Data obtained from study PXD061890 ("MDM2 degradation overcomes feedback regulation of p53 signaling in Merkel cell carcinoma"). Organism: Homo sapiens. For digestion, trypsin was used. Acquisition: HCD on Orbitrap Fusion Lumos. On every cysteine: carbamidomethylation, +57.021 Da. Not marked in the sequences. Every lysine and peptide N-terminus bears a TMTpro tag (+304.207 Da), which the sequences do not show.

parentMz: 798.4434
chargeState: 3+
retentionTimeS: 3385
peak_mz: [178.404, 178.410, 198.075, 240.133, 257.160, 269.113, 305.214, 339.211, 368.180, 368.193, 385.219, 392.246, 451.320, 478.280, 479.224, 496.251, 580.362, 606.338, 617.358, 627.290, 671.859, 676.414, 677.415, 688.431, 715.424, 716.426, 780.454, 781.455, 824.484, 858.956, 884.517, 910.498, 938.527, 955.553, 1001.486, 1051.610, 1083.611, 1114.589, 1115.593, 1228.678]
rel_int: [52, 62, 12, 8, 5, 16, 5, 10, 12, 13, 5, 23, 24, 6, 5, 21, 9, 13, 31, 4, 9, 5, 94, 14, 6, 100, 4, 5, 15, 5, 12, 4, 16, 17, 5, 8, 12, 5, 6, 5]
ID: SPQVPAAQQMLNFPEK, probability 99%
Chemical formula: C95[13C]14H175N23[15N]4O30S | Calculated monoisotopic mass: 2392.3070 Da | Explained intensity: 64%
Peak labels: [(451.320, "y1"), (580.362, "y2"), (677.415, "y3"), (339.211, "y3++"), (824.484, "y4"), (938.527, "y5"), (1051.610, "y6"), (392.246, "b1"), (617.358, "b3"), (716.426, "b4"), (884.517, "b6"), (955.553, "b7"), (1083.611, "b8"), (688.431, "a4"), (240.133, "int PAA"), (368.193, "int PAAQ"), (496.251, "int PAAQQ"), (627.290, "int PAAQQM"), (305.214, "whole tag")]